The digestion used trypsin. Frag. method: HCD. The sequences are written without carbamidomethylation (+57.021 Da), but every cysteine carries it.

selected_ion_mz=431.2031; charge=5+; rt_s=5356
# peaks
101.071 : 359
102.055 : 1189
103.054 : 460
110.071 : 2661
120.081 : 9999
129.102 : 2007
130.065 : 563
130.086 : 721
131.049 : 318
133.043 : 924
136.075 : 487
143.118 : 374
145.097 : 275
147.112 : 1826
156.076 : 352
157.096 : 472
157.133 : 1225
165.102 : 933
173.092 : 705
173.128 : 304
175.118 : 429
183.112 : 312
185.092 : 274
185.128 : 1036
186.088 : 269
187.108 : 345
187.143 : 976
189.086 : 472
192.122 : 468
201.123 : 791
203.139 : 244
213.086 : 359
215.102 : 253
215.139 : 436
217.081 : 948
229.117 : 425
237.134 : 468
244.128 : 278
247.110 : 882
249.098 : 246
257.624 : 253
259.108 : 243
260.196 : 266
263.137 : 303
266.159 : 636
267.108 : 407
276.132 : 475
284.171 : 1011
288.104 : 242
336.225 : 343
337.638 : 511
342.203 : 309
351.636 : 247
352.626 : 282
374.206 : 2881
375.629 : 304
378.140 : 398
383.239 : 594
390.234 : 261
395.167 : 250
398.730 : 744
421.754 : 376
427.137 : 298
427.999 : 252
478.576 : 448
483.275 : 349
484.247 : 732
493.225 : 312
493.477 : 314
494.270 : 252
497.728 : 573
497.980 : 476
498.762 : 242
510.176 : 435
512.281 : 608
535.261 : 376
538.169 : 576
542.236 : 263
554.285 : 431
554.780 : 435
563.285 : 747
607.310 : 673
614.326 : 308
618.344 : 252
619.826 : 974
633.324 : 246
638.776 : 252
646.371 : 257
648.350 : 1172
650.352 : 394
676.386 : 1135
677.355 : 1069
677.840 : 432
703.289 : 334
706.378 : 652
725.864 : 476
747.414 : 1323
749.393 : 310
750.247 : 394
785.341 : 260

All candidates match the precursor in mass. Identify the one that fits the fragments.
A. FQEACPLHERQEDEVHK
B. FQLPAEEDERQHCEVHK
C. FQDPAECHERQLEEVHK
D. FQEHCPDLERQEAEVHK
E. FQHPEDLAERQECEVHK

(D)
Looking at matched b and y ions, we get 6 for A, 6 for B, 6 for C, 14 for D and 6 for E.

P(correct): 99%
Peaks accounted for: 147.11 y1, 284.17 y2, 383.24 y3, 192.12 y3^2+, 512.28 y4, 498.76 y8^2+, 563.29 y9^2+, 619.83 y10^2+, 725.86 y12^2+, 484.25 y12^3+, 276.13 b2, 542.24 b4, 351.64 b5^2+, 785.34 b12^2+, 129.10 y1-H2O, 130.09 y1-NH3, 266.16 y2-H2O, 494.27 y4-H2O, 554.29 y9-H2O^2+, 259.11 b2-NH3, 395.17 int(QEH), 427.14 int(EHC), 510.18 int(HCPD), 101.07 imm(Q), 102.06 imm(E), 110.07 imm(H), 120.08 imm(F), 133.04 imm(C(cam))